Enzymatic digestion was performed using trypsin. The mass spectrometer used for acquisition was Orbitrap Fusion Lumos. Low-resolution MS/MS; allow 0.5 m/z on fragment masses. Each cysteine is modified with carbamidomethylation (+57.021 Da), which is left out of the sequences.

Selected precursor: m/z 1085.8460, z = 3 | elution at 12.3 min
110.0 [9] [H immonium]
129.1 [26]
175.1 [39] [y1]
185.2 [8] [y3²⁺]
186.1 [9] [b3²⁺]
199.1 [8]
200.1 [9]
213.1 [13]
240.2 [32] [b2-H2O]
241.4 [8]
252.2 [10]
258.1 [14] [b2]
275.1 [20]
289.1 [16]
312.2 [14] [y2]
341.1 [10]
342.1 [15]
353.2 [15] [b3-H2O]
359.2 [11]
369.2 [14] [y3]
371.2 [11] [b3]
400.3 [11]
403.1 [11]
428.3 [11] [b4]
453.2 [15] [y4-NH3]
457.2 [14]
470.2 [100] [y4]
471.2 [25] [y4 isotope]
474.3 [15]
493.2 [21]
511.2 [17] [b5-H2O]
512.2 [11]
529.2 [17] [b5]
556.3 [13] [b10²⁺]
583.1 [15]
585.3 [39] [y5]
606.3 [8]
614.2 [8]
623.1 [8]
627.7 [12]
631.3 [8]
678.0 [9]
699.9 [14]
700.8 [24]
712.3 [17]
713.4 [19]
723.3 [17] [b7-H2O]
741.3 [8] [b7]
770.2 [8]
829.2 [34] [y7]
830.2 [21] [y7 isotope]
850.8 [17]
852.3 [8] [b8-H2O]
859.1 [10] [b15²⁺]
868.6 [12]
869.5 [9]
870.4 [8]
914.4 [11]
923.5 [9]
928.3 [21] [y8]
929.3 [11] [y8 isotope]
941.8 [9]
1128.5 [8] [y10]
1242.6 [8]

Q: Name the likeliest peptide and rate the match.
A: EKLGTPDEQLEMANCQAVILSVEDDTGHR, 0.99

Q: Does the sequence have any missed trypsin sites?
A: Uncut after K2; total 1.